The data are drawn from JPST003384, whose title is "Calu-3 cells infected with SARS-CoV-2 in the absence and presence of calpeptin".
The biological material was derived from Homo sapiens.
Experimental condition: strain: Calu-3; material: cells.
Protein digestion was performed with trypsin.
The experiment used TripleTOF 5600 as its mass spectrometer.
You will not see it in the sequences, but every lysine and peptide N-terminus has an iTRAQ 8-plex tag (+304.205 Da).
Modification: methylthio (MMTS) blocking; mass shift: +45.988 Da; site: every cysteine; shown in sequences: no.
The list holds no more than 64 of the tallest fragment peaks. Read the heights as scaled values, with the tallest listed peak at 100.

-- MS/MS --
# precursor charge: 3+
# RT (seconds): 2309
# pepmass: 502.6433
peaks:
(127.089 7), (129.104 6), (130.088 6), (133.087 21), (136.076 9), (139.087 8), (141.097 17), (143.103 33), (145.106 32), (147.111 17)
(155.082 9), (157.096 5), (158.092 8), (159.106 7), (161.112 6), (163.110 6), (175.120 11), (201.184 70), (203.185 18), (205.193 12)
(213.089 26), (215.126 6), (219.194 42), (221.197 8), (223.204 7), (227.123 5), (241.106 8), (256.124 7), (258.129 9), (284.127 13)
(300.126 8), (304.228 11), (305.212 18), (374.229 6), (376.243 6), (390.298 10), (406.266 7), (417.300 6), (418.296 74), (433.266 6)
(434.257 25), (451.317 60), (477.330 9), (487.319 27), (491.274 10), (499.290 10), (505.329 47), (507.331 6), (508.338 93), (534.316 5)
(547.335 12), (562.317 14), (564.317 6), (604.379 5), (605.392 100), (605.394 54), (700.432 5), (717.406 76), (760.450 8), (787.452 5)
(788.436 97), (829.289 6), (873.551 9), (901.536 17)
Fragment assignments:
m/z 155.082: int PG
m/z 213.089: int PD
m/z 305.212: whole tag
m/z 390.298: a1
m/z 418.296: b1
m/z 451.317: y1
m/z 477.330: a2
m/z 487.319: b2-H2O
m/z 505.329: b2
m/z 508.338: y2
m/z 605.392: y3
m/z 717.406: b4
m/z 760.450: a5
m/z 788.436: b5
m/z 901.536: b6
Interpretation: LSPDAIPGK (prob. 0.99)
Calculated mass: 1504.9075 Da
Precursor mass error: +0.4 ppm
Matched intensity: 52%
Cleavages seen: 7 of 8
Protein match: Fatty acid synthase (FASN, P49327)
Position in protein: 1583-1591
Organism: Homo sapiens
Measured neutral mass: 1504.908 Da
Order not fixed by the main ion series: P3-D4